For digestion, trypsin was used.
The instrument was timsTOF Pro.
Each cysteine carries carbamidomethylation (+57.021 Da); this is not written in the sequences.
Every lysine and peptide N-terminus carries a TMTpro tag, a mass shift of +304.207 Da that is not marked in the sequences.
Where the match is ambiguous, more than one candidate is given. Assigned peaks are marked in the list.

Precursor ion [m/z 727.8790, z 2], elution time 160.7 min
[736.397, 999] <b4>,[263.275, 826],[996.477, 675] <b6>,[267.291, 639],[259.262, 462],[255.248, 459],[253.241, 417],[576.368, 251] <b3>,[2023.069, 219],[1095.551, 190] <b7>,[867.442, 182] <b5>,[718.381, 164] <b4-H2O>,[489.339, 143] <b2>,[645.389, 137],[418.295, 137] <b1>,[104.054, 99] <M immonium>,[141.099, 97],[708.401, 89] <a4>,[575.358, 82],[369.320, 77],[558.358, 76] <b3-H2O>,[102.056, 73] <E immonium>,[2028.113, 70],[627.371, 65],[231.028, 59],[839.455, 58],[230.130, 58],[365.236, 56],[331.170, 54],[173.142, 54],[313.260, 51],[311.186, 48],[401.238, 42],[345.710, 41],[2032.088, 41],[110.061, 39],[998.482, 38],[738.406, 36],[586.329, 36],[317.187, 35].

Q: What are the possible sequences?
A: {"IASCMEVLDL": "near certain, 99%"}